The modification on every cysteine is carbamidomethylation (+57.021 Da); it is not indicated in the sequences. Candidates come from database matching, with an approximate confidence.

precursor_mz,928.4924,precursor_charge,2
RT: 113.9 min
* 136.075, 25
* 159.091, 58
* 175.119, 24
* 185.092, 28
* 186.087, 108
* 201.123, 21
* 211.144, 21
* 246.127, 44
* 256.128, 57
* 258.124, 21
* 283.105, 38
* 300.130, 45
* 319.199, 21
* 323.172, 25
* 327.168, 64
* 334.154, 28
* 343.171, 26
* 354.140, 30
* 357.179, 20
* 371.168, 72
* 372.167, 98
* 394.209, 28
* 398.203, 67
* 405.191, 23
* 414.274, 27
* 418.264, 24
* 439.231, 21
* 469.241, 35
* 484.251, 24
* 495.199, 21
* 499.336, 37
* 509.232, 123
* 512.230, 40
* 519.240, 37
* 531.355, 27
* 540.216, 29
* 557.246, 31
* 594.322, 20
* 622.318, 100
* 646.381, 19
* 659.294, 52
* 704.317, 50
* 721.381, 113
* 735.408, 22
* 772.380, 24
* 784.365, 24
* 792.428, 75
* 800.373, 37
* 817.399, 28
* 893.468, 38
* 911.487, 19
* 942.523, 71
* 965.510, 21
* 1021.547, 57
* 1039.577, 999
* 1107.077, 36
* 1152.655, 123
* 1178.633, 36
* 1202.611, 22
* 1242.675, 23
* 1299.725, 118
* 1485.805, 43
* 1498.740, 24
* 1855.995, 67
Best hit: GQNAWFLPPQADIVATK
Certainty: 99%
Other candidates: n/a
Modifications: none; Theoretical neutral mass: 1854.9628 Da; Precursor mass error: +4.0 ppm; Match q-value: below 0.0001; From protein: Amino acid transporter heavy chain SLC3A2 (Slc3a2, Q794F9); Position in protein: 207-223; Observed mass: 1854.970 Da; Order taken from the database: G1-Q2, P9-A11, A15-K17
Explained peaks:
* 136.075, 25 (unassigned)
* 159.091, 58 (imm(W))
* 175.119, 24 (unassigned)
* 185.092, 28 (unassigned)
* 186.087, 108 (b2)
* 201.123, 21 (unassigned)
* 211.144, 21 (LP internal)
* 246.127, 44 (unassigned)
* 256.128, 57 (unassigned)
* 258.124, 21 (AW internal)
* 283.105, 38 (b3-NH3)
* 300.130, 45 (b3)
* 319.199, 21 (y3)
* 323.172, 25 (PPQ internal)
* 327.168, 64 (unassigned)
* 334.154, 28 (WF internal)
* 343.171, 26 (a4)
* 354.140, 30 (b4-NH3)
* 357.179, 20 (unassigned)
* 371.168, 72 (b4)
* 372.167, 98 (NAW internal)
* 394.209, 28 (PPQA internal)
* 398.203, 67 (unassigned)
* 405.191, 23 (AWF internal)
* 414.274, 27 (unassigned)
* 418.264, 24 (y4)
* 439.231, 21 (unassigned)
* 469.241, 35 (unassigned)
* 484.251, 24 (unassigned)
* 495.199, 21 (unassigned)
* 499.336, 37 (unassigned)
* 509.232, 123 (PPQAD internal)
* 512.230, 40 (unassigned)
* 519.240, 37 (unassigned)
* 531.355, 27 (y5)
* 540.216, 29 (b5-NH3)
* 557.246, 31 (b5)
* 594.322, 20 (unassigned)
* 622.318, 100 (PPQADI internal)
* 646.381, 19 (y6)
* 659.294, 52 (unassigned)
* 704.317, 50 (b6)
* 721.381, 113 (unassigned)
* 735.408, 22 (unassigned)
* 772.380, 24 (unassigned)
* 784.365, 24 (unassigned)
* 792.428, 75 (unassigned)
* 800.373, 37 (b7-NH3)
* 817.399, 28 (b7)
* 893.468, 38 (unassigned)
* 911.487, 19 (unassigned)
* 942.523, 71 (y9)
* 965.510, 21 (unassigned)
* 1021.547, 57 (unassigned)
* 1039.577, 999 (y10)
* 1107.077, 36 (unassigned)
* 1152.655, 123 (y11)
* 1178.633, 36 (unassigned)
* 1202.611, 22 (unassigned)
* 1242.675, 23 (unassigned)
* 1299.725, 118 (y12)
* 1485.805, 43 (y13)
* 1498.740, 24 (unassigned)
* 1855.995, 67 (unassigned)

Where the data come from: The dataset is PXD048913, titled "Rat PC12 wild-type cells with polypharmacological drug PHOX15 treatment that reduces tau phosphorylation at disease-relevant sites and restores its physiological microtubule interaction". Material from Rattus norvegicus was analysed. Peptides were generated by digestion with trypsin. Acquired on Q Exactive.